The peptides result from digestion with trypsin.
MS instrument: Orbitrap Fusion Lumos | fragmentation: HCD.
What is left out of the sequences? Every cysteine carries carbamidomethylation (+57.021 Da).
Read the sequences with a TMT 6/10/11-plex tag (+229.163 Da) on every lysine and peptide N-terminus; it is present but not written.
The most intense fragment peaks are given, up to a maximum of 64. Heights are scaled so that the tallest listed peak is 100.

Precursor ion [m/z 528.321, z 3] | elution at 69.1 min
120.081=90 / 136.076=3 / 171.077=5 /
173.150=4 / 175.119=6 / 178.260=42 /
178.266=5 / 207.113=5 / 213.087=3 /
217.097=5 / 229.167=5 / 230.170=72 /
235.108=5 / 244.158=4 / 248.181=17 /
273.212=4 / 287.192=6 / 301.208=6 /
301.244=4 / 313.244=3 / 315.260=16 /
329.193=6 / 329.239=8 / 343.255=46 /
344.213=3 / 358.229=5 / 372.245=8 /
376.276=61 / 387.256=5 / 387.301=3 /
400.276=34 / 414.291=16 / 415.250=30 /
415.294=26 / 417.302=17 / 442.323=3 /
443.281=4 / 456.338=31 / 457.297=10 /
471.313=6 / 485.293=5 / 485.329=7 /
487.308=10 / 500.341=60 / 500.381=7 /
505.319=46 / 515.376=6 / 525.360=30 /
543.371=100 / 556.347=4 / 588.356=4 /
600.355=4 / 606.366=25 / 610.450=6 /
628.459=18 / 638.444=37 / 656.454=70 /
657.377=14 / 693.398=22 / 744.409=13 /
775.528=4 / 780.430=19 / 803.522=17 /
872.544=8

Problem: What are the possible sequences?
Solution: IISIFSSTEK (firm)

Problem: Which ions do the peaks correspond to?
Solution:
- imm F, 120.081
- int. FS-CO, 207.113
- int. FS-H2O, 217.097
- tag ion, 230.170
- int. FS, 235.108
- y2-H2O++, 244.158
- a1, 315.260
- b1, 343.255
- y1, 376.276
- b2, 456.338
- y2-H2O, 487.308
- y2, 505.319
- a3, 515.376
- b3-H2O, 525.360
- b3, 543.371
- y3-H2O, 588.356
- y3, 606.366
- a4, 628.459
- b4-H2O, 638.444
- b4, 656.454
- y4, 693.398
- a5, 775.528
- y5, 780.430
- b5, 803.522
- b6-H2O, 872.544

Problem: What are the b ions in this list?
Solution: b1, b2, b3, b4 and b5.

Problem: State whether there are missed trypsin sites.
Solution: None were missed.

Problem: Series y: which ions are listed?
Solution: y1, y2, y3, y4 and y5.

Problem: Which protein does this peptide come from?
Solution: non-specific serine/threonine protein kinase (Pak2, G3GSK4), residues 53 to 62 (shared; other genes: 2).